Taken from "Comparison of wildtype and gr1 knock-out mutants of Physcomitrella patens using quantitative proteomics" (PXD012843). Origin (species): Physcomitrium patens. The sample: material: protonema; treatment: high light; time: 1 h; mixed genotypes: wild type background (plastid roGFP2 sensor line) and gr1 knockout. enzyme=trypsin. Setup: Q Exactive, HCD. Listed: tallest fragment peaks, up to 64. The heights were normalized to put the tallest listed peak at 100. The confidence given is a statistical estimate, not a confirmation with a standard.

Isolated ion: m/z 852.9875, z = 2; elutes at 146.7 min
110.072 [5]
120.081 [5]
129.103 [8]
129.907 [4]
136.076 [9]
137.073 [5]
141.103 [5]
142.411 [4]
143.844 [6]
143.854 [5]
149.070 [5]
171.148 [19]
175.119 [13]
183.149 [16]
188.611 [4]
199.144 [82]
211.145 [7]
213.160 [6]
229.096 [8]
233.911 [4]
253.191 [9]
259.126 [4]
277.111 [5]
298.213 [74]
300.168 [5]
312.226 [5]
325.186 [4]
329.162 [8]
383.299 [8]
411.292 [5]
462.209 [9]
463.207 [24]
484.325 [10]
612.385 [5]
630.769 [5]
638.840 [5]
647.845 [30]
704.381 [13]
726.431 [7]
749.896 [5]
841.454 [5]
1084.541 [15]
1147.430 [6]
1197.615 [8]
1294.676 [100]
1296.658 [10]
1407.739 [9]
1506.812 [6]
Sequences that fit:
  VVVLPLNEDNQPVLR (firm)
Modifications: none
Chemical formula: C76H129N21O23
Calculated monoisotopic mass: 1703.9570 Da
Bond coverage: 10 of 14
Residues the ladder does not order: N7-E8, P12-L14
Ion assignments: a(2) (171.148), y(1) (175.119), int(LP-CO) (183.149), b(2) (199.144), int(LP) (211.145), int(VL) (213.160), b(3) (298.213), int(VVL) (312.226), int(PLN) (325.186), a(4) (383.299), b(4) (411.292), y(4) (484.325), y(5) (612.385), y(11)-H2O++ (638.840), y(11)++ (647.845), y(12)++ (704.381), y(6) (726.431), y(7) (841.454), y(9) (1084.541), y(10) (1197.615), y(11) (1294.676), y(12) (1407.739), y(13) (1506.812)